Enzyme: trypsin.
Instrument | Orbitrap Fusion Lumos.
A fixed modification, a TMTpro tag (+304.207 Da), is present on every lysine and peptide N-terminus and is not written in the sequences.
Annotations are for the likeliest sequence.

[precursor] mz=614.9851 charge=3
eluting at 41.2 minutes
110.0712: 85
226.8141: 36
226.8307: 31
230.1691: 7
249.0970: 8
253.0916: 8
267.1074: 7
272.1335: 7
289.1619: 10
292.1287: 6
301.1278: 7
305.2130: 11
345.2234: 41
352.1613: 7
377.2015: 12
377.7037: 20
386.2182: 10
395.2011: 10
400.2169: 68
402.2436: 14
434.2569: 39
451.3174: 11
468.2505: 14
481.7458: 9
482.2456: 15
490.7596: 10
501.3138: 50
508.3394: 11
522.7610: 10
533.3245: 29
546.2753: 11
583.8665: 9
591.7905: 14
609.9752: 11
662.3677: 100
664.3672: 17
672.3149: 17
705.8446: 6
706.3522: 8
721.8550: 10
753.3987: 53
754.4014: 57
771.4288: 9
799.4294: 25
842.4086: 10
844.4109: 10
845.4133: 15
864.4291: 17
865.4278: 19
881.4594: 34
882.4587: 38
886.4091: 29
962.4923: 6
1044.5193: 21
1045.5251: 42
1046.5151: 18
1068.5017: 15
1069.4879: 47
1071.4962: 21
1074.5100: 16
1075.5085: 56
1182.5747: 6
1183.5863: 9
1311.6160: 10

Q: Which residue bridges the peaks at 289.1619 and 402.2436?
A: The distance between the peaks is 113.0817, which fits the residue mass of leucine or isoleucine (L/I), 113.0841.

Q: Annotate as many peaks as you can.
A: immonium H = 110.0712, internal EH-H2O = 249.0970, internal HD = 253.0916, internal EH = 267.1074, y2-NH3 = 272.1335, y2 = 289.1619, internal YQ = 292.1287, internal HY = 301.1278, whole tag = 305.2130, internal HDV = 352.1613, y6++ = 377.2015, b4++ = 400.2169, y3 = 402.2436, b1 = 434.2569, b5++ = 481.7458, y4 = 501.3138, y8++ = 522.7610, b2 = 533.3245, b3 = 662.3677, y6 = 753.3987, a4 = 771.4288, b4 = 799.4294, y7-NH3 = 864.4291, y7 = 881.4594, y7 13C = 882.4587, b5 = 962.4923, y8 = 1044.5193

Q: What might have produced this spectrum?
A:
- EVEHYQHDVLNR (0.99)

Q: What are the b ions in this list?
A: b1, b2, b3, b4 and b5.

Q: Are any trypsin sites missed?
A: No missed cleavages.

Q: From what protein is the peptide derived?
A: Uncharacterized protein (Bd0334, Q6MQW8), residues 432 to 443.

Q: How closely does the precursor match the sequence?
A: From the calculated m/z, 614.9854, an error of -0.6 ppm follows.